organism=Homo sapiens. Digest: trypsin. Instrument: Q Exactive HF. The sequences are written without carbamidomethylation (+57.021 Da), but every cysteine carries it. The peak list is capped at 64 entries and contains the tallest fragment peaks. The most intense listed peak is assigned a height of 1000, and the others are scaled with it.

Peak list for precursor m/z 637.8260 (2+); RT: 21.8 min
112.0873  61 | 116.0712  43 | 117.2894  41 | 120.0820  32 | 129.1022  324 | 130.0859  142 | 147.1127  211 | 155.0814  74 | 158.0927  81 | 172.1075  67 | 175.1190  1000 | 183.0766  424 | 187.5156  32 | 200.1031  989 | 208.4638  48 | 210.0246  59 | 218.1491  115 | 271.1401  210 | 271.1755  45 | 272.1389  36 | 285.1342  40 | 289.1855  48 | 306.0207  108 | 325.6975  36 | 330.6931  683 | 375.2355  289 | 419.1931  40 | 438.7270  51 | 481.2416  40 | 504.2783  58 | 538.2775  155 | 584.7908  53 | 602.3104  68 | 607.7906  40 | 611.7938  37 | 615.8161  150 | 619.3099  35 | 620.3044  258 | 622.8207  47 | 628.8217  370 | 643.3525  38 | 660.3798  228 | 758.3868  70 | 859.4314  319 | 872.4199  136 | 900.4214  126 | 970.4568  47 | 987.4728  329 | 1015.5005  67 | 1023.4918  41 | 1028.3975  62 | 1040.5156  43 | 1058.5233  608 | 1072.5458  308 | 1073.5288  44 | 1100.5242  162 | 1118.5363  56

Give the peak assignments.
* 112.0873 = imm. R-NH3
* 158.0927 = y(1)-NH3
* 172.1075 = a(2)
* 175.1190 = y(1)
* 183.0766 = b(2)-NH3
* 200.1031 = b(2)
* 271.1401 = b(3)
* 271.1755 = y(2)-NH3
* 330.6931 = y(5) 2+
* 375.2355 = y(3)
* 438.7270 = y(7) 2+
* 504.2783 = y(4)
* 538.2775 = y(9) 2+
* 602.3104 = y(10) 2+
* 628.8217 = precursor-H2O 2+
* 643.3525 = y(5)-NH3
* 660.3798 = y(5)
* 758.3868 = y(6)-NH3
* 859.4314 = y(7)-NH3
* 872.4199 = a(8)
* 900.4214 = b(8)
* 1058.5233 = y(9)-NH3
* 1072.5458 = a(10)
* 1100.5242 = b(10)

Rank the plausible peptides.
AQAQTDRESLR (near certain, 99%)

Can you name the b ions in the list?
b2, b3, b8 and b10.

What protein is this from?
HLA class I histocompatibility antigen, B alpha chain (HLA-B, P01889), residues 93 to 103.